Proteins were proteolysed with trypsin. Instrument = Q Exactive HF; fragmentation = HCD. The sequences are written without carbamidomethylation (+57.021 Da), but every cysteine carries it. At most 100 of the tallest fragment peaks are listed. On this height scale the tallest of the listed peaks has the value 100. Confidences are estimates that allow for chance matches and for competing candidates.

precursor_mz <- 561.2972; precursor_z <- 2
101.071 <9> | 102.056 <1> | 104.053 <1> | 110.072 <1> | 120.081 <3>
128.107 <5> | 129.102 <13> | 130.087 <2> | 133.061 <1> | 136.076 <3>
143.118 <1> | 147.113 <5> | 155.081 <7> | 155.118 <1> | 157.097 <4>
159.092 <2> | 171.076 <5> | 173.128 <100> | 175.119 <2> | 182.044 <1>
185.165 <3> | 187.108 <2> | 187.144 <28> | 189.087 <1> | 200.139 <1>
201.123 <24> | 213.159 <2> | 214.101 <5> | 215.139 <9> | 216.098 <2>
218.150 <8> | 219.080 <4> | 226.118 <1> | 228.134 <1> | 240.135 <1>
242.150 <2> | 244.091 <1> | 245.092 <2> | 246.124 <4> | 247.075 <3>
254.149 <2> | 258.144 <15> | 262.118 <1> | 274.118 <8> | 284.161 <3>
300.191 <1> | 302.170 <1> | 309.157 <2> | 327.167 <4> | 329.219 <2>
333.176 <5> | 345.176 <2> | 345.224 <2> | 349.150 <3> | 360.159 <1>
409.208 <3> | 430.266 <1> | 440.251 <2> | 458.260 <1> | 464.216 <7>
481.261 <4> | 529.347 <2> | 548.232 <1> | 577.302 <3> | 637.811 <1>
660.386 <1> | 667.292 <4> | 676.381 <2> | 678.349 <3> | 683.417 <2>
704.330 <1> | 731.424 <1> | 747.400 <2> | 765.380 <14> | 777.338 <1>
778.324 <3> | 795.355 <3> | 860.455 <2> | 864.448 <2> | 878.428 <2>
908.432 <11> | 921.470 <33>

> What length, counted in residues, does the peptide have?
Peptide length = 11 residues.

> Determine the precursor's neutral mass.
The calculation (m/z − 1.00728) × 2 returns 1120.580 Da.

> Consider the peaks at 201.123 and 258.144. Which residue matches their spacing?
The gap equals 57.021 and corresponds to glycine (G), which has a residue mass of 57.021.

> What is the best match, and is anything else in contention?
TVGVSTIMDAK
Match confidence: 99%

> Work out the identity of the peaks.
  173.128 a2
  921.470 y9
  187.144 int. TI-CO
  201.123 b2
  258.144 b3
  765.380 y7
  129.102 y1-H2O
  215.139 int. TI
  218.150 y2
  464.216 y4
  147.113 y1
  333.176 y3
  171.076 int. ST-H2O
  157.097 int. VG
  219.080 int. MD-CO
  678.349 y6
  247.075 int. MD
  284.161 int. STI-H2O
  577.302 y5
  864.448 y8
  130.087 y1-NH3
  187.108 int. VS
  345.176 int. GVST
  302.170 int. STI
  189.087 int. ST
  360.159 int. IMD
  104.053 imm(M)
  200.139 y2-H2O
  240.135 b3-H2O

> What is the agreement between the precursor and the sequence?
A theoretical m/z of 561.2972 puts the error at 0.0 ppm.

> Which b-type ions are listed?
b2 and b3.

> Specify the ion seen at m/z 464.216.
The peak at m/z 464.216 belongs to y4, i.e. the last 4 residues (MDAK), charge 1+.

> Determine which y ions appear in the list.
y1, y2, y3, y4, y5, y6, y7, y8 and y9.